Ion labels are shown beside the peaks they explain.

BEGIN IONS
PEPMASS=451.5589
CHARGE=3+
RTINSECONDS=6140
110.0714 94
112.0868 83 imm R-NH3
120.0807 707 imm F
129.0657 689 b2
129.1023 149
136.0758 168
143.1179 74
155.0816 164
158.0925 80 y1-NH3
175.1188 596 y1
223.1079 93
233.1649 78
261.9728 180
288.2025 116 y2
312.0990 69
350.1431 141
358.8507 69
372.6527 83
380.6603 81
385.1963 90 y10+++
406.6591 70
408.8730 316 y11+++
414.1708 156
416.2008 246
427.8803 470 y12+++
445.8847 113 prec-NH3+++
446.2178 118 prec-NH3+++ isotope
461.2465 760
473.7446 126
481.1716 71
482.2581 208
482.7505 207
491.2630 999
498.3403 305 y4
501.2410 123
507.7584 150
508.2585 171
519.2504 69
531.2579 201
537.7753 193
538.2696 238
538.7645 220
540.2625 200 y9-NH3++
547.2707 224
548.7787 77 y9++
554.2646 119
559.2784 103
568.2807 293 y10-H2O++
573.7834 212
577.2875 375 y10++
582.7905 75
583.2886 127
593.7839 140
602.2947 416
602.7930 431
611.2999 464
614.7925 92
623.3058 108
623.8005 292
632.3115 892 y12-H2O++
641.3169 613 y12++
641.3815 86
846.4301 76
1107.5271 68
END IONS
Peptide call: AGAGDGLFQPLLR, carrying a calcium ion in place of two protons (+37.947 Da) at an undetermined site
Reliability: highly likely

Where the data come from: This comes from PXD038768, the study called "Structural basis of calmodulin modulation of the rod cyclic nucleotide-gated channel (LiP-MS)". Sample: Bos taurus. Conditions of this sample: material: rod outer segment membranes. Enzyme used for proteolysis: trypsin. The measurements used Orbitrap Exploris 480 as the mass spectrometer and HCD for fragmentation.